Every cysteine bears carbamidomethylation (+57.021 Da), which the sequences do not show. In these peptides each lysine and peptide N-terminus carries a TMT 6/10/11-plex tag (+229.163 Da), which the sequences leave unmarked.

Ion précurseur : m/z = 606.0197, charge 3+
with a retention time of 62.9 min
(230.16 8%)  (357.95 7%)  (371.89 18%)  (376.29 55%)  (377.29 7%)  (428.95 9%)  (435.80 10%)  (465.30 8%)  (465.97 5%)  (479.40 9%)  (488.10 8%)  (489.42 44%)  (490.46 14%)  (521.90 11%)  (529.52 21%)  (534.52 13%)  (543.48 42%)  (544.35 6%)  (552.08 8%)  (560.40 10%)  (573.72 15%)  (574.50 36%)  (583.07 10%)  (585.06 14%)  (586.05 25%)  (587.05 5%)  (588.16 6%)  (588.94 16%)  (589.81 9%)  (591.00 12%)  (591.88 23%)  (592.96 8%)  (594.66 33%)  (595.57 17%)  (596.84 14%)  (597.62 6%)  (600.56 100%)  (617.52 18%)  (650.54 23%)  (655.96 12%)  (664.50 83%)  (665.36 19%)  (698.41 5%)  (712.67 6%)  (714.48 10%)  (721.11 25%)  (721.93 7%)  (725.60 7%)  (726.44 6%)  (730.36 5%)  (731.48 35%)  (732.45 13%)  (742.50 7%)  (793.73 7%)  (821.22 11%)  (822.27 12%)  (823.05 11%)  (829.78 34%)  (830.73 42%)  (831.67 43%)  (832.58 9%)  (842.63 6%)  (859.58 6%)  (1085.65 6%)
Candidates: {"RNLENTQNQIK": "almost certain, 99%"}
Precursor error: +0.2 ppm; Explained intensity: 45%; Protein: Uveal autoantigen with coiled-coil domains and ankyrin repeats (UACA, Q9BZF9); Position in protein: 909-919; Residues whose order the peaks leave open: R1-E4
Fragment annotation:
(230.16 8%)(?)  (357.95 7%)(?)  (371.89 18%)(b4 2+)  (376.29 55%)(y1)  (377.29 7%)(y1 iso1)  (428.95 9%)(b5 2+)  (435.80 10%)(?)  (465.30 8%)(?)  (465.97 5%)(?)  (479.40 9%)(b6 2+)  (488.10 8%)(?)  (489.42 44%)(y2)  (490.46 14%)(y2 iso1)  (521.90 11%)(?)  (529.52 21%)(?)  (534.52 13%)(b7-H2O 2+)  (543.48 42%)(b7 2+)  (544.35 6%)(?)  (552.08 8%)(?)  (560.40 10%)(?)  (573.72 15%)(?)  (574.50 36%)(?)  (583.07 10%)(?)  (585.06 14%)(?)  (586.05 25%)(?)  (587.05 5%)(?)  (588.16 6%)(?)  (588.94 16%)(?)  (589.81 9%)(?)  (591.00 12%)(?)  (591.88 23%)(?)  (592.96 8%)(?)  (594.66 33%)(?)  (595.57 17%)(?)  (596.84 14%)(?)  (597.62 6%)(?)  (600.56 100%)(b8 2+)  (617.52 18%)(y3)  (650.54 23%)(?)  (655.96 12%)(?)  (664.50 83%)(b9 2+)  (665.36 19%)(?)  (698.41 5%)(?)  (712.67 6%)(?)  (714.48 10%)(y4-NH3 or a4)  (721.11 25%)(b10 2+)  (721.93 7%)(?)  (725.60 7%)(?)  (726.44 6%)(?)  (730.36 5%)(?)  (731.48 35%)(y4)  (732.45 13%)(y4 iso1)  (742.50 7%)(b4)  (793.73 7%)(?)  (821.22 11%)(?)  (822.27 12%)(?)  (823.05 11%)(?)  (829.78 34%)(?)  (830.73 42%)(?)  (831.67 43%)(?)  (832.58 9%)(?)  (842.63 6%)(?)  (859.58 6%)(y5)  (1085.65 6%)(b7)

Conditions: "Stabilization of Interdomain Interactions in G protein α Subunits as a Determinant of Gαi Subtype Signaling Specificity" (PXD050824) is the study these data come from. The sample was obtained from Homo sapiens. Digestion: trypsin. Run on Orbitrap Fusion, fragmented with CID. Low-resolution MS/MS; allow 0.5 m/z on fragment masses.